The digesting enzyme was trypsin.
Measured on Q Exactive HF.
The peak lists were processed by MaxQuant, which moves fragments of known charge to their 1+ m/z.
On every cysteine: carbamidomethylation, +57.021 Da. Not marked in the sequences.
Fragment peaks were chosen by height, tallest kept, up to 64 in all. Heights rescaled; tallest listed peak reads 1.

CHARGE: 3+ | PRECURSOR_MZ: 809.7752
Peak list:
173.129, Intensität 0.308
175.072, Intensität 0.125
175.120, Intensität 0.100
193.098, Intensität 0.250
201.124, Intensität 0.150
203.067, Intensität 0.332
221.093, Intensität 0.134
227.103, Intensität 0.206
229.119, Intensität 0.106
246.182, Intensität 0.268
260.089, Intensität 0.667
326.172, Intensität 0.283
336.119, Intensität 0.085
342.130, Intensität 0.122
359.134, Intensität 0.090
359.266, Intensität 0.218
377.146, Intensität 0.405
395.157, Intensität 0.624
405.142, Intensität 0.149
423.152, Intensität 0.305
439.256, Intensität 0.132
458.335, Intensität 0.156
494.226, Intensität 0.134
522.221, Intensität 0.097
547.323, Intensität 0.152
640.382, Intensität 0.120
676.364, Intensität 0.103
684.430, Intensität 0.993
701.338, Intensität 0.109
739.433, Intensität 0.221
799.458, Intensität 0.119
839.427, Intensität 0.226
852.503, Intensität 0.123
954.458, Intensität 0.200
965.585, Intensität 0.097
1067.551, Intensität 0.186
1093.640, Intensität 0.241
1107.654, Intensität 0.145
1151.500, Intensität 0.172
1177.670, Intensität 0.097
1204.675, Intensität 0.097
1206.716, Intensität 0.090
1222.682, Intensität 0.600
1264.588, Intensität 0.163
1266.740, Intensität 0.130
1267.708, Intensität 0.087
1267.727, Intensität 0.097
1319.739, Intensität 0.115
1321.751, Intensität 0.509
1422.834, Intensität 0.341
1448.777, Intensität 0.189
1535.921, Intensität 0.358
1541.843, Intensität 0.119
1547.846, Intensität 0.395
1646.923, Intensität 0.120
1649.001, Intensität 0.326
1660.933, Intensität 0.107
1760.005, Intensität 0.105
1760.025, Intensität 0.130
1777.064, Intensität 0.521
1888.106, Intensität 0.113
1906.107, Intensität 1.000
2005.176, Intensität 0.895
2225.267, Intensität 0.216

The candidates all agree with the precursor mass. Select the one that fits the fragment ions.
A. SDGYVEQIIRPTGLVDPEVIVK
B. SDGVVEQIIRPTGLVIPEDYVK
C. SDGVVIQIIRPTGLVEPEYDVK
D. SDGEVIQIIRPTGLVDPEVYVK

SDGYVEQIIRPTGLVDPEVIVK, option A. Matched b and y ions: 17 for A, 4 for B, 5 for C and 4 for D.

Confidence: firm
Identified fragments:
* 175.072 = a2
* 193.098 = int(GY-CO)
* 201.124 = int(VE-CO)
* 203.067 = b2
* 221.093 = int(GY)
* 227.103 = int(PE)
* 229.119 = int(VE)
* 246.182 = y2
* 260.089 = b3
* 326.172 = int(PEV)
* 336.119 = int(DGY)
* 342.130 = int(DPE)
* 359.266 = y3
* 395.157 = a4
* 405.142 = b4-H2O
* 423.152 = b4
* 439.256 = int(PEVI)
* 458.335 = y4
* 494.226 = a5
* 522.221 = b5
* 684.430 = y6
* 799.458 = y7
* 1266.740 = y12
* 1422.834 = y13
* 1535.921 = y14
* 1649.001 = y15
* 1760.025 = y16-NH3
* 1777.064 = y16
* 1888.106 = y17-H2O
* 1906.107 = y17
* 2005.176 = y18
* 2225.267 = y20